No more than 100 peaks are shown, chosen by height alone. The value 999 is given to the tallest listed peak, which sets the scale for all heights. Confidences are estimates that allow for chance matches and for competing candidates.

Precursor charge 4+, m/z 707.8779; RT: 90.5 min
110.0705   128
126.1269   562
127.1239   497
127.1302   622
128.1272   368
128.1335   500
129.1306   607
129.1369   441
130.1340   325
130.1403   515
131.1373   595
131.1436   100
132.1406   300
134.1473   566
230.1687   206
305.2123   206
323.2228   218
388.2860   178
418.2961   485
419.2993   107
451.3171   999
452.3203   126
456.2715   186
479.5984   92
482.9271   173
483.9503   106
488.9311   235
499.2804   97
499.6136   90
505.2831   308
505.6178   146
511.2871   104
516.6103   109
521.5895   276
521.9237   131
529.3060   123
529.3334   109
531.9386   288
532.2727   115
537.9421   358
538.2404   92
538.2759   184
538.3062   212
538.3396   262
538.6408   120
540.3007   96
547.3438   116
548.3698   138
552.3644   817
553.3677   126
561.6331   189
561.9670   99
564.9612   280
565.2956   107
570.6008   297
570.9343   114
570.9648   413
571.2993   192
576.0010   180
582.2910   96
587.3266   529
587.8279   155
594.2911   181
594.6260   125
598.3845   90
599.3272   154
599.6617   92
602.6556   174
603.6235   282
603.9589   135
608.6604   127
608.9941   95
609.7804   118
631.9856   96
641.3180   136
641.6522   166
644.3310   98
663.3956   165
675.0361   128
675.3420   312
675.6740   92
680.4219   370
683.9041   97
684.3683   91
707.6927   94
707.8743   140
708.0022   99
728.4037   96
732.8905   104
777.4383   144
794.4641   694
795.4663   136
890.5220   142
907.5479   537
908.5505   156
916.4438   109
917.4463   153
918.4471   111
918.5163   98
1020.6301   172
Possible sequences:
1. (+304.21)-ISS(+79.97)K(+304.21)S(+79.97)PGHM(+15.99)VILNQTK(+304.21), 60%
2. (+304.21)-IS(+79.97)SK(+304.21)S(+79.97)PGHM(+15.99)VILNQTK(+304.21), 40%
Same sequence; the site is what is uncertain.
Labelled peaks for the leading candidate:
110.0705 → Imm-H
126.1269 → tag reporter
127.1239 → tag reporter
127.1302 → tag reporter
128.1272 → tag reporter
128.1335 → tag reporter
129.1306 → tag reporter
129.1369 → tag reporter
130.1340 → tag reporter
130.1403 → tag reporter
131.1373 → tag reporter
131.1436 → tag reporter
132.1406 → tag reporter
134.1473 → tag reporter
305.2123 → whole tag
418.2961 → b1
419.2993 → b1 isotope
451.3171 → y1
452.3203 → y1 isotope
521.5895 → b8^3+
521.9237 → b8^3+ isotope
538.2404 → PGHM(+15.99)V internal
552.3644 → y2
553.3677 → y2 isotope
570.6008 → b9^3+
570.9343 → b9^3+ isotope
587.3266 → b5-H3PO4^2+
587.8279 → b5-H3PO4^2+ isotope
603.6235 → b10^3+
603.9589 → b10^3+ isotope
641.3180 → b11^3+
641.6522 → b11^3+ isotope
644.3310 → a3
663.3956 → y3-NH3
680.4219 → y3
707.8743 → prec^4+
732.8905 → b8-H3PO4^2+
777.4383 → y4-NH3
794.4641 → y4
795.4663 → y4 isotope
890.5220 → y5-NH3
907.5479 → y5
908.5505 → y5 isotope
1020.6301 → y6

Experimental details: The sample: fraction: 5. Proteolytic enzyme: trypsin. The fragmentation method was HCD.